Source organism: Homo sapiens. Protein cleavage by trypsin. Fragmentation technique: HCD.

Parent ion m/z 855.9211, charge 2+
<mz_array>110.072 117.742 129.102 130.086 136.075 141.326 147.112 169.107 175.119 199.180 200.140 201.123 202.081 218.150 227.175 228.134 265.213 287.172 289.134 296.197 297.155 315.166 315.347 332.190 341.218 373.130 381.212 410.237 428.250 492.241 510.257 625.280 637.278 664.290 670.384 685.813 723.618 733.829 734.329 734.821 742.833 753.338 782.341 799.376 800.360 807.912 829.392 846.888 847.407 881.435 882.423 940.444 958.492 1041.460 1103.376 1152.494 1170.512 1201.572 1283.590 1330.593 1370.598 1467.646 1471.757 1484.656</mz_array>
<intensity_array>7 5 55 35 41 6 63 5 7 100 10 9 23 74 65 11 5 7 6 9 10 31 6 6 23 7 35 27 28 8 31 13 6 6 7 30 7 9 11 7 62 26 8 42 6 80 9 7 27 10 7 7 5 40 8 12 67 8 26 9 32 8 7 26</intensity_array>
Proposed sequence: LLNSLEC[Carbamidomethyl]KQDEYAK
Estimated probability: 99%
Mods: carbamidomethylation on C7
Molecular formula: C73H119N19O26S
Monoisotopic mass: 1709.8294 Da
Protein match: Armadillo repeat-containing protein 12 (ARMC12, Q5T9G4)
Precursor neutral mass: 1709.828 Da
Residues the ladder does not order: none
Fragment matches: y1-H2O 129.102, y1-NH3 130.086, Y immonium 136.075, y1 147.112, a2 199.180, y2-H2O 200.140, y2-NH3 201.123, int. NS 202.081, y2 218.150, b2 227.175, int. LN 228.134, int. C[Carbamidomethyl]K 289.134, int. LNS-H2O 297.155, int. LNS 315.166, b3 341.218, y3 381.212, b4-H2O 410.237, b4 428.250, y4-H2O 492.241, y4 510.257, y5 625.280, b6 670.384, y11++ 685.813, y12-H2O++ 733.829, y12-NH3++ 734.329, y12++ 742.833, y6 753.338, y13++ 799.376, prec-NH3++ 847.407, y7 881.435, b8 958.492, y8 1041.460, y9-H2O 1152.494, y9 1170.512, b10 1201.572, y10 1283.590, y12-NH3 1467.646, y12 1484.656